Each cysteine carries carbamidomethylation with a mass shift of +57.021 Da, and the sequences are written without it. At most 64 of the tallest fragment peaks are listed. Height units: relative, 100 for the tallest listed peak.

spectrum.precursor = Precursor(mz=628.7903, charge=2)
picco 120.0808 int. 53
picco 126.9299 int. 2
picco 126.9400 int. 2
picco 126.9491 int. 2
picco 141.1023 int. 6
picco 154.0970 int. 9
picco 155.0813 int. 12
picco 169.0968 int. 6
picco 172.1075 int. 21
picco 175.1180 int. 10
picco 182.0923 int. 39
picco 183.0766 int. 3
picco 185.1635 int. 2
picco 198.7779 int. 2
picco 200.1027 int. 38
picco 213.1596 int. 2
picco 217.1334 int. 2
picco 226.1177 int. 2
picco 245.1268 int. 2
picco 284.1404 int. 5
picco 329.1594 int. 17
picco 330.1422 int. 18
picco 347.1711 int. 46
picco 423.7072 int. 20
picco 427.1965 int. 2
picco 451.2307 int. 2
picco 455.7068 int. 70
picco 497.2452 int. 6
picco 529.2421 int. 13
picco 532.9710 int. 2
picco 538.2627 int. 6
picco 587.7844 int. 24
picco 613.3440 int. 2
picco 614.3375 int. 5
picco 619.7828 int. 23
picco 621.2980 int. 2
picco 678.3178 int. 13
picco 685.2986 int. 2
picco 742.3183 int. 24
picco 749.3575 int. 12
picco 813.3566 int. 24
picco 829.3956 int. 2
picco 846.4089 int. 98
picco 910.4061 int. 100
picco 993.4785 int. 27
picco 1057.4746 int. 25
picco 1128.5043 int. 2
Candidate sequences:
1) QAFPAGM[+15.9949]SFER (near certain, 99%)
Elemental formula: C55H81N15O17S
Bonds covered: 9 of 10
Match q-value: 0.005
Precursor neutral mass: 1255.566 Da
Assigned peaks:
picco 120.0808 int. 53 F immonium
picco 126.9299 int. 2 n/a
picco 126.9400 int. 2 n/a
picco 126.9491 int. 2 n/a
picco 141.1023 int. 6 internal-PA-CO
picco 154.0970 int. 9 n/a
picco 155.0813 int. 12 n/a
picco 169.0968 int. 6 internal-PA
picco 172.1075 int. 21 a2
picco 175.1180 int. 10 y1
picco 182.0923 int. 39 b2-H2O
picco 183.0766 int. 3 b2-NH3
picco 185.1635 int. 2 n/a
picco 198.7779 int. 2 n/a
picco 200.1027 int. 38 b2
picco 213.1596 int. 2 n/a
picco 217.1334 int. 2 internal-FP-CO
picco 226.1177 int. 2 internal-PAG
picco 245.1268 int. 2 internal-FP
picco 284.1404 int. 5 n/a
picco 329.1594 int. 17 b3-H2O
picco 330.1422 int. 18 b3-NH3
picco 347.1711 int. 46 b3
picco 423.7072 int. 20 y8-CH4SO 2+
picco 427.1965 int. 2 b4-NH3
picco 451.2307 int. 2 y3
picco 455.7068 int. 70 y8 2+
picco 497.2452 int. 6 b5-H2O
picco 529.2421 int. 13 y9 2+
picco 532.9710 int. 2 n/a
picco 538.2627 int. 6 y4
picco 587.7844 int. 24 n/a
picco 613.3440 int. 2 n/a
picco 614.3375 int. 5 n/a
picco 619.7828 int. 23 parent-H2O 2+
picco 621.2980 int. 2 y5-CH4SO
picco 678.3178 int. 13 y6-CH4SO
picco 685.2986 int. 2 y5
picco 742.3183 int. 24 y6
picco 749.3575 int. 12 y7-CH4SO
picco 813.3566 int. 24 y7
picco 829.3956 int. 2 n/a
picco 846.4089 int. 98 y8-CH4SO
picco 910.4061 int. 100 y8
picco 993.4785 int. 27 y9-CH4SO
picco 1057.4746 int. 25 y9
picco 1128.5043 int. 2 y10

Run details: Proteins were digested with trypsin. Note that fragmentation was by HCD.